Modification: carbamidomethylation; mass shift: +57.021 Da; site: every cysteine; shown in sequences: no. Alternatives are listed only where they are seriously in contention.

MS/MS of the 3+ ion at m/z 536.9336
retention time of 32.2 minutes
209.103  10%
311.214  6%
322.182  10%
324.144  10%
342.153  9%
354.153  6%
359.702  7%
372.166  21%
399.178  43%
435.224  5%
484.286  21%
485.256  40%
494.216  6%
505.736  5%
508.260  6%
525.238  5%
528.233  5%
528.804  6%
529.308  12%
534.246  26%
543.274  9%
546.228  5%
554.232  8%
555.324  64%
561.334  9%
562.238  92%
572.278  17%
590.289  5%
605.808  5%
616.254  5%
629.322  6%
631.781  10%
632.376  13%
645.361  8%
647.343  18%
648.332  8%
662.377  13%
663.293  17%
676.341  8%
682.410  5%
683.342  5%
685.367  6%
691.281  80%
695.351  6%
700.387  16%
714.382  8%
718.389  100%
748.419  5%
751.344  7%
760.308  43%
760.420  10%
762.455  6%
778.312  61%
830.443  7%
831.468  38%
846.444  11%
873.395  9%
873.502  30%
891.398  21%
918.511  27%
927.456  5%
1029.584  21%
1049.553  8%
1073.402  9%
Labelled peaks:
* 209.103 = int AH
* 324.144 = b3-H2O
* 342.153 = b3
* 359.702 = y6++
* 372.166 = int YAH
* 399.178 = b4
* 435.224 = int SLYA
* 484.286 = y4
* 534.246 = a5
* 555.324 = y5
* 562.238 = b5
* 605.808 = y10++
* 631.781 = b11++
* 691.281 = b6
* 700.387 = y6-H2O
* 718.389 = y6
* 760.308 = b7-H2O
* 778.312 = b7
* 831.468 = y7
* 873.395 = b8-H2O
* 891.398 = b8
* 918.511 = y8
Putative peptide: HGFGYESLYAHLSK
Probability correct: 0.99
Not ruled out: none
Modifications: none | Chemical formula: C75H105N19O21 | Explained intensity: 64% | Backbone bonds with an ion: 9 of 13

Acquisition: The sample derives from Flavobacterium johnsoniae. Digestion: trypsin. Acquired on timsTOF Pro.